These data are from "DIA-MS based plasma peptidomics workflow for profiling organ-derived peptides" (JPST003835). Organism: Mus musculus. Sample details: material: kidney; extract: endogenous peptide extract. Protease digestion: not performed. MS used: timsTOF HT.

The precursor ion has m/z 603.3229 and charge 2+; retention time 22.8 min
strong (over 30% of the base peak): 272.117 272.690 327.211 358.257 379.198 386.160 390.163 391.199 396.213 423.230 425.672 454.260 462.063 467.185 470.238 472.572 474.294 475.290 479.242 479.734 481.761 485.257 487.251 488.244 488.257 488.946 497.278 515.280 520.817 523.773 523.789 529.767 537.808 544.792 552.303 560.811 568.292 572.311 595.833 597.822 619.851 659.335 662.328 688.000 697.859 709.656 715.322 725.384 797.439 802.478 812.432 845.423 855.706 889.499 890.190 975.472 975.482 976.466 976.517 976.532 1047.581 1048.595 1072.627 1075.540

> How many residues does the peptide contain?
Residue count: 12.

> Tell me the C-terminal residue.
L/I (leucine or isoleucine).

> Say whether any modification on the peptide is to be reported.
No modification to report.

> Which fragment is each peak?
474.294 y4 | 889.499 y8 | 488.244 b10^2 | 515.280 y10-H2O^2 | 479.734 b10-NH3^2 | 975.472 b10 | 976.532 y9 | 386.160 b5-H2O | 715.322 b8-NH3 | 390.163 internal-SSTN | 479.242 b10-H2O^2 | 802.478 y7 | 1047.581 y10

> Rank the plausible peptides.
ASASSTNLKDVL - very strong

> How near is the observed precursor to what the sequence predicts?
Error +1.1 ppm vs. calculated m/z 603.3222.

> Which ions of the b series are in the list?
b10.